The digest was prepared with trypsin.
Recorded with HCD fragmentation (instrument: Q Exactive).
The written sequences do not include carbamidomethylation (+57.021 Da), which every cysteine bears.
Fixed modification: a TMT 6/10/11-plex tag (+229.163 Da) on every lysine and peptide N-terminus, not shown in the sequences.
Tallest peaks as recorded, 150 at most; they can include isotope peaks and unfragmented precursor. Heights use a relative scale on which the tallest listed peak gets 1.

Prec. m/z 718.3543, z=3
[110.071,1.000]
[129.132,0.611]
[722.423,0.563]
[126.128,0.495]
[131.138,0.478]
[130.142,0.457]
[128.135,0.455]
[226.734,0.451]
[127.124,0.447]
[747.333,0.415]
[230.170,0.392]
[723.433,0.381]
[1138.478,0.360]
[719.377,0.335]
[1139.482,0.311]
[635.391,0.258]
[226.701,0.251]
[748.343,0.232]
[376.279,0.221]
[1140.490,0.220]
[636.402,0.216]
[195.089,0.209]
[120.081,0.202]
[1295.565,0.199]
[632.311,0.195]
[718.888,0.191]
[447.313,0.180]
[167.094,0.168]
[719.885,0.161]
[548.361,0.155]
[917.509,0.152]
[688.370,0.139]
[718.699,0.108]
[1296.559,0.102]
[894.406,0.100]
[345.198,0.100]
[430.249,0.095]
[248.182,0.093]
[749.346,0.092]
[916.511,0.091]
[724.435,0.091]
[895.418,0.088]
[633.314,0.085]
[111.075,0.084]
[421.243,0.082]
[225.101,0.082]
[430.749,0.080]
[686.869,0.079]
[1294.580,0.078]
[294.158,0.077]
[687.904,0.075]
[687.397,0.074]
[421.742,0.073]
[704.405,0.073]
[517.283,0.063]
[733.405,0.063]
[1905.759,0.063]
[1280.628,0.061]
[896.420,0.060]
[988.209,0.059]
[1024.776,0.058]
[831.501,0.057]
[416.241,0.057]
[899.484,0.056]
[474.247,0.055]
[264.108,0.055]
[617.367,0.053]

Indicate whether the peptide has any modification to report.
No, nothing to report.

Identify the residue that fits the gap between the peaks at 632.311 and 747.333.
A difference of 115.022 is observed; it matches aspartate (D), residue mass 115.027.

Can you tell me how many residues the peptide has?
Number of residues: 16.

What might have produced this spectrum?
{"DATDDFEDVGHSSTAK": "high, 90%"}

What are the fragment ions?
y1: 376.279
y2: 447.313
y3: 548.361
y4: 635.391
y5: 722.423
y6++: 430.249
y7: 916.511
b1: 345.198
b2: 416.241
b3: 517.283
b4: 632.311
b5: 747.333
b6: 894.406
b8: 1138.478
b10: 1294.580
y5-H2O: 704.405
y6-H2O++: 421.243
y7-NH3: 899.484
internal GH-CO: 167.094
internal GH: 195.089
internal HS: 225.101
internal VGH: 294.158
Imm-H: 110.071
Imm-F: 120.081
tag ion: 230.170
reporter ion: 126.128
reporter ion: 127.124
reporter ion: 128.135
reporter ion: 129.132
reporter ion: 130.142
reporter ion: 131.138
Imm-H isotope: 111.075
y6-H2O++ isotope: 421.742
y6++ isotope: 430.749
b4 isotope: 633.314
y4 isotope: 636.402
y5 isotope: 723.433
y5 2nd isotope: 724.435
b5 isotope: 748.343
b5 2nd isotope: 749.346
b6 isotope: 895.418
b6 2nd isotope: 896.420
b8 isotope: 1139.482
b8 2nd isotope: 1140.490

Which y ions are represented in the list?
y1, y2, y3, y4, y5, y6 and y7.